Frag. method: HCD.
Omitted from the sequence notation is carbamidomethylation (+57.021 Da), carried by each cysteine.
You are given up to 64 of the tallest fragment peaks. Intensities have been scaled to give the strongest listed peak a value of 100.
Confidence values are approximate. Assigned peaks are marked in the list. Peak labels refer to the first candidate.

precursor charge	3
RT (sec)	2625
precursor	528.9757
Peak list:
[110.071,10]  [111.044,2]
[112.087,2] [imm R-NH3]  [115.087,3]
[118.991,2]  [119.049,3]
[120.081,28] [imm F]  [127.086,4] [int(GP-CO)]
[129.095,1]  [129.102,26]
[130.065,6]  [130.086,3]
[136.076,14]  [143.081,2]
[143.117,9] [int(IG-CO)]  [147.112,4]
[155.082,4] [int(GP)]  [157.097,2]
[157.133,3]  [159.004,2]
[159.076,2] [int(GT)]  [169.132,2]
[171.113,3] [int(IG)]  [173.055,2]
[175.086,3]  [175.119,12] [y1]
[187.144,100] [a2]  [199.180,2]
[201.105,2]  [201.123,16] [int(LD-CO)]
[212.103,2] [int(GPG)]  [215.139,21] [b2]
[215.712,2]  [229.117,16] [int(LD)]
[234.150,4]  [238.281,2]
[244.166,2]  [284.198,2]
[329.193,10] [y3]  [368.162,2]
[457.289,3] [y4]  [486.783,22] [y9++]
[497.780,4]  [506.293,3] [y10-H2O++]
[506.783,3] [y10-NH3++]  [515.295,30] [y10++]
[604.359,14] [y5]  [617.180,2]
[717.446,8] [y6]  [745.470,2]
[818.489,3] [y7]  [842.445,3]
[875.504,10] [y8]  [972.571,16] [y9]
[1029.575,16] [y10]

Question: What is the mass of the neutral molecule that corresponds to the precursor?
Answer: The calculation (m/z − 1.00728) × 3 returns 1583.905 Da.

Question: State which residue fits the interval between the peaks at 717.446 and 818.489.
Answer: Measured gap 101.043 versus residue mass 101.048: a match to threonine (T).

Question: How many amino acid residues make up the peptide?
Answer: The peptide is 15 residues long.

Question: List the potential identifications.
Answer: TILDIGPGTLFKGPR
Confidence in the match: 99%

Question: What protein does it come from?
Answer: Adhesion G protein-coupled receptor G3 (ADGRG3, Q86Y34), residues 153 to 167.